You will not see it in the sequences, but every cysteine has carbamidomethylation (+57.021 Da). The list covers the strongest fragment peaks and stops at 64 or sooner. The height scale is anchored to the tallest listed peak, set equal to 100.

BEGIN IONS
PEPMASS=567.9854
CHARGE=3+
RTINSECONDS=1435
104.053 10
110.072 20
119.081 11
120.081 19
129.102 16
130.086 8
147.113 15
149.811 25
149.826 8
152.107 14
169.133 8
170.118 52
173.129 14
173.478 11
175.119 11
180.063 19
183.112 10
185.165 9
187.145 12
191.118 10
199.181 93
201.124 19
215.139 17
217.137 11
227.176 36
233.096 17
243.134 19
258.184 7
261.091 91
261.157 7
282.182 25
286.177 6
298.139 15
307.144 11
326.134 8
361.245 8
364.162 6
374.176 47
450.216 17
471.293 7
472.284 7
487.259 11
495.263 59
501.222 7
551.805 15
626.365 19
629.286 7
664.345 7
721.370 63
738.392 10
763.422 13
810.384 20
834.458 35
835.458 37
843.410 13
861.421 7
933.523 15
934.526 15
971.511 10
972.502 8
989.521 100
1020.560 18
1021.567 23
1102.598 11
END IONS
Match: LLMEIIPEHHQK(hib)K (prob. 90%)
Elemental formula: C77H128N20O21S | Theoretical neutral mass: 1700.9284 Da | Explained intensity: 41% | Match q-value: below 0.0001 | Measured neutral mass: 1700.934 Da
Labelled peaks:
104.053  imm M
110.072  imm H
129.102  y1-H2O
130.086  y1-NH3
147.113  y1
199.181  a2
227.176  b2
361.245  y2
364.162  internal PEH
374.176  internal LME
471.293  y3-H2O
487.259  b4
495.263  y7²⁺
501.222  internal PEHH
551.805  y8²⁺
626.365  y4
738.392  y11²⁺
763.422  y5
843.410  internal PEHHQK(hib)
971.511  y7-H2O
989.521  y7
1102.598  y8

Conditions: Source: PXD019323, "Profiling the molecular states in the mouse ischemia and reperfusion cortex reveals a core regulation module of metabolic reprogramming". Sample organism: Mus musculus. Proteins were digested with trypsin. Data were collected with HCD fragmentation on Q Exactive Plus.